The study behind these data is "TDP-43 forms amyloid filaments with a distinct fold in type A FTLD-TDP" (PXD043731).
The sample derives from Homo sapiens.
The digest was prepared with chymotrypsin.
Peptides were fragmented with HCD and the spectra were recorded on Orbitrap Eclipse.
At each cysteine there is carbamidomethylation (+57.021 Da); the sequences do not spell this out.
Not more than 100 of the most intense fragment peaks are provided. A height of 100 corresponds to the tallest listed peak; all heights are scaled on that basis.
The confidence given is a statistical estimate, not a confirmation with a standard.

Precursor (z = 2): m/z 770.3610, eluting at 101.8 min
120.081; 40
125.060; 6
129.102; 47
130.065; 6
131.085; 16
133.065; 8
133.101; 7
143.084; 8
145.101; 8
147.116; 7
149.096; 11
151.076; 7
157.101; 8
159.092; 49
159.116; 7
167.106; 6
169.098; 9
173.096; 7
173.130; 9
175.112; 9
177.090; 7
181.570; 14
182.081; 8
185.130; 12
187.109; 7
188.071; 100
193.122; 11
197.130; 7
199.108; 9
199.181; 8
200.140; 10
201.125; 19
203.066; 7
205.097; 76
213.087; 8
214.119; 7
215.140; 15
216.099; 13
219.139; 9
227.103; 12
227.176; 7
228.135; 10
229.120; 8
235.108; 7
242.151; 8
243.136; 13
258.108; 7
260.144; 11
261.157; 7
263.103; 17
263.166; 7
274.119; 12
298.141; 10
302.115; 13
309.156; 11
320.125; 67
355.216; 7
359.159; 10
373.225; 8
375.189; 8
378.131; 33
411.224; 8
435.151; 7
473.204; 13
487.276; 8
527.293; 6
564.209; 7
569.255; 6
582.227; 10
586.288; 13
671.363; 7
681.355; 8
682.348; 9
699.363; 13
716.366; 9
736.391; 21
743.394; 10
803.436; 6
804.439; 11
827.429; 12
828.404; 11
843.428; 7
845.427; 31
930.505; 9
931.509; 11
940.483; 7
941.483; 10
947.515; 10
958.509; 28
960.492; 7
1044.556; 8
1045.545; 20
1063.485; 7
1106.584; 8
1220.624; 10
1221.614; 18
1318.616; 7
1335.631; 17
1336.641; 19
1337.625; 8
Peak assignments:
205.097: y1
320.125: y2
435.151: y3
582.227: y4
260.144: b2
373.225: b3
487.276: b4
716.366: b6
845.427: b7
958.509: b8
1335.631: b11
302.115: y2-H2O
564.209: y4-H2O
355.216: b3-H2O
699.363: b6-NH3
828.404: b7-NH3
940.483: b8-H2O
941.483: b8-NH3
1318.616: b11-NH3
359.159: internal-TQE
378.131: internal-FDD
473.204: internal-NTQE
120.081: imm(F)
159.092: imm(W)
1336.641: b11 13C
Likeliest peptide: MKLNTQEIFDDW
Est. probability: 99%
Lower-ranked matches: none found
Mods: none
Calculated mass: 1538.7075 Da
Matched intensity: 38%
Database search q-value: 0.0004
Taxon: Homo sapiens
Observed mass: 1538.707 Da
Specificity: one end was not made by the enzyme